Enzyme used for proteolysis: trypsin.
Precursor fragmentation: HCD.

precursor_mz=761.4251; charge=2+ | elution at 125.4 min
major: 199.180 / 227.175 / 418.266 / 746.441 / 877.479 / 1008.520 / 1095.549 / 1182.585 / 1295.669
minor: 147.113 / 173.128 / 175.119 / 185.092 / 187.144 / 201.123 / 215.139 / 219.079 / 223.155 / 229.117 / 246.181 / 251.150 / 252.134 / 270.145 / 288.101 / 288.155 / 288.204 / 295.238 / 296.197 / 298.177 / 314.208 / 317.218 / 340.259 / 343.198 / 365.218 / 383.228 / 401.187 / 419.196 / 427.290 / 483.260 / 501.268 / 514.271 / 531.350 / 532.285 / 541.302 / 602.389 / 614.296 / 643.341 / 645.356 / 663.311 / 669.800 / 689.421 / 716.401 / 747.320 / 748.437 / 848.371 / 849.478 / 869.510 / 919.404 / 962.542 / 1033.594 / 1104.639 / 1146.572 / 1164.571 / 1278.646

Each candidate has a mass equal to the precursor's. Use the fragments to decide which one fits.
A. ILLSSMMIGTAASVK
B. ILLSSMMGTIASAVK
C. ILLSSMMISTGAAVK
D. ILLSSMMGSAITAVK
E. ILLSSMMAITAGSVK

The peptide is ILLSSMMGSAITAVK (D). Ion types: b and y; matched: 12 for A, 14 for B, 13 for C, 16 for D and 12 for E.

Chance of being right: 99%
Assigned peaks:
227.175: b2
199.180: a2
1182.585: y12
746.441: y8
877.479: y9
1095.549: y11
1295.669: y13
418.266: y4
1008.520: y10
201.123: LS internal
689.421: y7
340.259: b3
270.145: LSS-H2O internal
147.113: y1
317.218: y3
602.389: y6
531.350: y5
246.181: y2
187.144: IT-CO internal
296.197: LLS-H2O internal
314.208: LLS internal
1164.571: y12-H2O
173.128: LS-CO internal
419.196: LSSM internal
215.139: IT internal
288.155: LSS internal
219.079: SM internal
1278.646: y13-NH3
427.290: b4